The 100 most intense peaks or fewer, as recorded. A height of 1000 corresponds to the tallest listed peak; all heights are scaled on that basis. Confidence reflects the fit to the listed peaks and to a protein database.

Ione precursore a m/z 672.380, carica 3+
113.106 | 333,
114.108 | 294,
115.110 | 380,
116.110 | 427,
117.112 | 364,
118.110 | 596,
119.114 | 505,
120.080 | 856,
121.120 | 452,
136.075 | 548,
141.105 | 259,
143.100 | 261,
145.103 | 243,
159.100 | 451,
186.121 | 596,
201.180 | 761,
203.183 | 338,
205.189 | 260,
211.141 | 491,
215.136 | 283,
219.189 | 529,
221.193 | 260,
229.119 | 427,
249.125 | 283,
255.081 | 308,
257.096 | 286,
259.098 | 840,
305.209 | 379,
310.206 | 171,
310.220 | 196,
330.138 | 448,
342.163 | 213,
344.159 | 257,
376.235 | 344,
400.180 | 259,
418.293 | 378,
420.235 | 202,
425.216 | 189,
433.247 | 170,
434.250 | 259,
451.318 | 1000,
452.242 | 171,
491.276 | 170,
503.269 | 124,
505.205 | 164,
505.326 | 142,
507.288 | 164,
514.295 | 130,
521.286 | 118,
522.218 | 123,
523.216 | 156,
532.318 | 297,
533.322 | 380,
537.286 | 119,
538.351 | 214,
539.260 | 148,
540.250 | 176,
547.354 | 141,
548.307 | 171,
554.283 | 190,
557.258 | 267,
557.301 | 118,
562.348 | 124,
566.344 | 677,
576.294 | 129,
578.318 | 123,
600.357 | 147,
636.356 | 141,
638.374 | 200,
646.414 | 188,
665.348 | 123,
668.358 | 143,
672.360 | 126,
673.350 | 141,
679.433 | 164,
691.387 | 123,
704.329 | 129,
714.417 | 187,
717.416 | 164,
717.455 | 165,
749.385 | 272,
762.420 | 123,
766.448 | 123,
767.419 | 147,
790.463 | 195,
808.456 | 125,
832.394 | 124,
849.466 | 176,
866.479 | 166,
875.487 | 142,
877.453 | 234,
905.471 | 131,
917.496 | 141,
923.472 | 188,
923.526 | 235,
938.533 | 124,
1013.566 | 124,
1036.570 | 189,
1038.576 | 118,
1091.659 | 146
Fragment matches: 451.318 [y1 +K(itraq8)]; 566.344 [y2 +D]; 679.433 [y3 +I]; 808.456 [y4 +E]; 1036.570 [y6 +ID]; 557.258 [b6]; 767.419 [b8 +PL]; 866.479 [b9 +V]; 790.463 [y4-18]; 905.471 [y5-18]; 425.216 [b5-18]; 539.260 [b6-18]; 540.250 [b6-17]; 749.385 [b8-18]; 186.121 [a2]; 113.106 [reporter ion]; 114.108 [reporter ion]; 115.110 [reporter ion]; 116.110 [reporter ion]; 117.112 [reporter ion]; 118.110 [reporter ion]; 119.114 [reporter ion]; 121.120 [reporter ion]
Best hit: NVGTANPLVLIDEIDK(itraq8)
Confidence in the match: 99%
Modifications: an iTRAQ 8-plex tag on K16 | Molecular formula: C82[13C]7H151N22[15N]O29 | Monoisotopic mass: 2014.1253 Da | Explained intensity: 30% | Backbone bonds with an ion: 8 of 15 | Measured neutral mass: 2014.118 Da | Order not shown by the fragments: N1-N6, P7-L8, I11-D12

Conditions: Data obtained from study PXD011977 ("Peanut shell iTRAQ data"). Organism of origin: Arachis hypogaea. Proteins were cut into peptides with trypsin. What were the spectra measured on? TripleTOF 5600.